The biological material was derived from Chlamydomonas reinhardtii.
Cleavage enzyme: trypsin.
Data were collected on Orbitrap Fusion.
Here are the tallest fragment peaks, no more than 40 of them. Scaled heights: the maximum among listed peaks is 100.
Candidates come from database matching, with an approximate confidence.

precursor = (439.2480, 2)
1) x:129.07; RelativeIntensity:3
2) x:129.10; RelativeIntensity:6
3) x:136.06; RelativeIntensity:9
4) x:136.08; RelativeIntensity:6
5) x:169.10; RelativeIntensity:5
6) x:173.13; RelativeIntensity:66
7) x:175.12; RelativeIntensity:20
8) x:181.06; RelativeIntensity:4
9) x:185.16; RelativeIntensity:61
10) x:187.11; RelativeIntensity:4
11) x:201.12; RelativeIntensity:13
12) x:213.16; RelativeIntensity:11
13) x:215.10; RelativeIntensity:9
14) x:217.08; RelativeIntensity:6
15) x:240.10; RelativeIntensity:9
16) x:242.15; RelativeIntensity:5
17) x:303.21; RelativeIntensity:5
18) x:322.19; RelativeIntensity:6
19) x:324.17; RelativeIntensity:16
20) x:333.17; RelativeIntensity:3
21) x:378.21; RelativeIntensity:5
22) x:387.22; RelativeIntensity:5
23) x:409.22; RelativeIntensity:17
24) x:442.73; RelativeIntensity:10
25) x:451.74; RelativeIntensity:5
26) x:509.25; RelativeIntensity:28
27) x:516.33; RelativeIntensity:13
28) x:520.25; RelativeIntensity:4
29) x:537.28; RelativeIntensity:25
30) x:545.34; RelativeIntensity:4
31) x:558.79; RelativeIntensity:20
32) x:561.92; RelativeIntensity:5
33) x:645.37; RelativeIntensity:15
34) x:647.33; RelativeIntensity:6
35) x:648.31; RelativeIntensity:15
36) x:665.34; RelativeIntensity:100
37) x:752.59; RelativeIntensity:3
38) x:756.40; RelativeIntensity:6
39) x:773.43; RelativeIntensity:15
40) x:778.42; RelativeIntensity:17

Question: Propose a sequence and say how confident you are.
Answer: VIQQSFR, very strong, 99%

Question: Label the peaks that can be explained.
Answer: 175.12: y1, 322.19: y2, 409.22: y3, 537.28: y4, 665.34: y5, 333.17: y5^2, 778.42: y6, 213.16: b2, 520.25: y4-NH3, 647.33: y5-H2O, 648.31: y5-NH3, 324.17: y5-H2O^2, 185.16: a2, 242.15: internal IQ

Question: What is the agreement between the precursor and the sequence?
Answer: The calculated m/z equals 439.2482; accordingly, the error equals -0.3 ppm.

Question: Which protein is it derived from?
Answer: PsbP C-terminal domain-containing protein (CHLRE_03g198950v5, A8IXU9), residues 251 to 257.